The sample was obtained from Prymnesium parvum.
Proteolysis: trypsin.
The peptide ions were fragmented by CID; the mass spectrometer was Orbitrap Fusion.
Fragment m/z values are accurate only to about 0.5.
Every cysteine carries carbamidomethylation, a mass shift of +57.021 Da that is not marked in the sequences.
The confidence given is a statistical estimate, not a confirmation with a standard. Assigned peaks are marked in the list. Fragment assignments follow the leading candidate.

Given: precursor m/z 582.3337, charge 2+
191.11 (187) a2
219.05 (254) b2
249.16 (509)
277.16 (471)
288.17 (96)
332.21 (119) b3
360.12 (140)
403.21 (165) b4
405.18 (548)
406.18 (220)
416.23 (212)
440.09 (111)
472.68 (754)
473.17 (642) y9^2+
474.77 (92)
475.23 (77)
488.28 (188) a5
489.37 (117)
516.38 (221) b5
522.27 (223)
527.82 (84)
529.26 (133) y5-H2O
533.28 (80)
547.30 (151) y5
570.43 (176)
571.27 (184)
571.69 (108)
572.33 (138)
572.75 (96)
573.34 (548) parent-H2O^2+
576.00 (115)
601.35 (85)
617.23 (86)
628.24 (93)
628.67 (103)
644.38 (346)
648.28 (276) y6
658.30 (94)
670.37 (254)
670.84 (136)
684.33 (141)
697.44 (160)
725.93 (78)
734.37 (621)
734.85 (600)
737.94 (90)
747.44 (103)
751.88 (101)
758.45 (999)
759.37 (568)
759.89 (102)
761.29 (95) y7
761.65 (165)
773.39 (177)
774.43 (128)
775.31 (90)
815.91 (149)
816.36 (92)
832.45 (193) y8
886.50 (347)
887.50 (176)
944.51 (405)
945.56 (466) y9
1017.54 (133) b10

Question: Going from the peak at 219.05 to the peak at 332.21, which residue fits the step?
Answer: Observed difference: 113.16. Matching residue: leucine or isoleucine (L/I). Residue mass: 113.08.

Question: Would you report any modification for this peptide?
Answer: No, none.

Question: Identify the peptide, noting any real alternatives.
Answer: AFLALTDTLAK
Confidence: very high, 99%

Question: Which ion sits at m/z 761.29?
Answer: The peak at m/z 761.29 comes from y7, that is, the last 7 residues (LTDTLAK), charge 1+.

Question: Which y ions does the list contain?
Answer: y5, y6, y7, y8 and y9.

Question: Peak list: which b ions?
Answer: b2, b3, b4, b5 and b10.